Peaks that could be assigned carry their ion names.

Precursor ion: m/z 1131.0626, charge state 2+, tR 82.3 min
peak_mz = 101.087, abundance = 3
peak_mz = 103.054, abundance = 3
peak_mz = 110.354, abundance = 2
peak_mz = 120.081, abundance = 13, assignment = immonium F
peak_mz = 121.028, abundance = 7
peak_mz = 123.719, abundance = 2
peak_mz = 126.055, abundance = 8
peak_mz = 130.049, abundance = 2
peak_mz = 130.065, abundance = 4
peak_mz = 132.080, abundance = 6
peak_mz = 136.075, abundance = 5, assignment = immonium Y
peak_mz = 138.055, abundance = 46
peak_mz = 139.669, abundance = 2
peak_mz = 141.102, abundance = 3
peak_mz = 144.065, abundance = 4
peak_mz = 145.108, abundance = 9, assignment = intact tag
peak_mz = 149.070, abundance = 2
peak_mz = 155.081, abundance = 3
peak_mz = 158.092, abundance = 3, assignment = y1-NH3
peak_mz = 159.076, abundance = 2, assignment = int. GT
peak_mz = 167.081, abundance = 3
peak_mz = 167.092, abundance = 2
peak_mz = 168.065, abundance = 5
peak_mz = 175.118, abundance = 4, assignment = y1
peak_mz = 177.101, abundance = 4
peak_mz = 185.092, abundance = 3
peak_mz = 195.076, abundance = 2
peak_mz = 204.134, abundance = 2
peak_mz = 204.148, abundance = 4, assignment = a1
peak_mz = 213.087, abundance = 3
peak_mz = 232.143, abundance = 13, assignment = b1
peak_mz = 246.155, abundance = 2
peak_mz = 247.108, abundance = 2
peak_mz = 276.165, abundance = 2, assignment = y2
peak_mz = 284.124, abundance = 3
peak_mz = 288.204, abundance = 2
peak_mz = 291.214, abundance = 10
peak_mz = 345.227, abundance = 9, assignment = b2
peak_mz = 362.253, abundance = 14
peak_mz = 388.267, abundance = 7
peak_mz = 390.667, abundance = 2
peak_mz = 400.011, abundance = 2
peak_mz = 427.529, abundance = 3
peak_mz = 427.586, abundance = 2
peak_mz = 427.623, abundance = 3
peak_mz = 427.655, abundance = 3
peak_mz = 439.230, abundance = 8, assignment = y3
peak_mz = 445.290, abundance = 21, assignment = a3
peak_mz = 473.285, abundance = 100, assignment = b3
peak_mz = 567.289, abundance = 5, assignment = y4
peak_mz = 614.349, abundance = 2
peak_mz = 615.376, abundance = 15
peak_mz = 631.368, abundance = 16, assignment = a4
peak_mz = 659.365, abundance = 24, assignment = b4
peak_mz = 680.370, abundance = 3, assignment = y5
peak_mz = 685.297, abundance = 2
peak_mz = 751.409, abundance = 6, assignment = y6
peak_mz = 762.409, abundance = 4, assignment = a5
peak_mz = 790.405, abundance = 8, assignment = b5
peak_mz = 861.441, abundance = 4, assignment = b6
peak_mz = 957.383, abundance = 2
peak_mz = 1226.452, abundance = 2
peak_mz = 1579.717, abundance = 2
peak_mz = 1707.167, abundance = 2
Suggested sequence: (+144.10)-SLQWMAGGTFTGEALQYTR [very high]
Modified residues: an iTRAQ 4-plex tag on the N-terminus | Mass error: +1.7 ppm | Matched intensity: 57% | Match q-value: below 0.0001 | Protein match: Collagen alpha-1(VI) chain (COL6A1, P12109) | Position in protein: 693-711 | Taxon: Homo sapiens | Order not fixed by the main ion series: G7-E13

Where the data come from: Taxonomy: Homo sapiens. Sample conditions: material: brain vessel tissue; groups in itraq mix: control and three intracranial aneurysm subgroups (pooled). Peptides were generated by digestion with trypsin. Precursors were fragmented using HCD; instrument: LTQ Orbitrap.